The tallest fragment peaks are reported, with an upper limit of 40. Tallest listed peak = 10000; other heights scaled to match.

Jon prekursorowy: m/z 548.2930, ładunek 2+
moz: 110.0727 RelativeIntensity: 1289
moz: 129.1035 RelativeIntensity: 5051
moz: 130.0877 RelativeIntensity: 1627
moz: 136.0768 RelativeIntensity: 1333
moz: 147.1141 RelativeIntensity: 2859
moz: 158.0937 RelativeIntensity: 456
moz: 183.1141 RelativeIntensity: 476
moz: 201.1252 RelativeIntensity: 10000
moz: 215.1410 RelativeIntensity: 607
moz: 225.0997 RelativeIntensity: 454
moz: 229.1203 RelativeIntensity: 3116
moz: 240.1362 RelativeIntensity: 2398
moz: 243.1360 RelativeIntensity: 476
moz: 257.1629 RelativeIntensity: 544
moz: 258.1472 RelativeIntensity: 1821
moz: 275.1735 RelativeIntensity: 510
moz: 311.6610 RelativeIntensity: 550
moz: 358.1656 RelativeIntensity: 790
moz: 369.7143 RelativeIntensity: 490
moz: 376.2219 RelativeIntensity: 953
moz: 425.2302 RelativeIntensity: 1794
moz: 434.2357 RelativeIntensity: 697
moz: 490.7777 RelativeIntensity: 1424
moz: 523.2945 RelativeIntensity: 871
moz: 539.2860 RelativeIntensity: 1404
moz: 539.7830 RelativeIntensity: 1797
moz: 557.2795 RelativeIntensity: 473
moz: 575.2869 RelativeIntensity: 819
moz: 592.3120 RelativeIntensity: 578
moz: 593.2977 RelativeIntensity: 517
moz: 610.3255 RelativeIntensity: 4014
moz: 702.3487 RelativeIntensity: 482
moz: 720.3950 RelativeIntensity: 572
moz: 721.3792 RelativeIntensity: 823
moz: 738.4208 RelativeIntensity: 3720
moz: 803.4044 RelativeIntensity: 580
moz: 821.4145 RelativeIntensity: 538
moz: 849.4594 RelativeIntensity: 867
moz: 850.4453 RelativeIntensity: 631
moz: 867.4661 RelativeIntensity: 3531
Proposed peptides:
#1 DLEKSFTQK 0.99
Calculated monoisotopic mass: 1094.5608 Da; Mass error: +9.7 ppm; Matched intensity: 84%; Organism: Homo sapiens; Neutral mass: 1094.571 Da
Peaks accounted for: 147.1141 (y1), 275.1735 (y2), 376.2219 (y3), 523.2945 (y4), 610.3255 (y5), 738.4208 (y6), 369.7143 (y6^2), 867.4661 (y7), 434.2357 (y7^2), 490.7777 (y8^2), 229.1203 (b2), 358.1656 (b3), 821.4145 (b7), 129.1035 (y1-18), 130.0877 (y1-17), 257.1629 (y2-18), 258.1472 (y2-17), 592.3120 (y5-18), 593.2977 (y5-17), 849.4594 (y7-18), 850.4453 (y7-17), 425.2302 (y7-18^2), 702.3487 (b6-18), 803.4044 (b7-18), 201.1252 (a2), 539.2860 (precursor-18^2), 539.7830 (precursor-17^2), 215.1410 (internal-LE-28), 243.1360 (internal-LE)

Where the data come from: The sample was taken from Homo sapiens. The enzyme used for digestion was trypsin. Fragmentation used: HCD.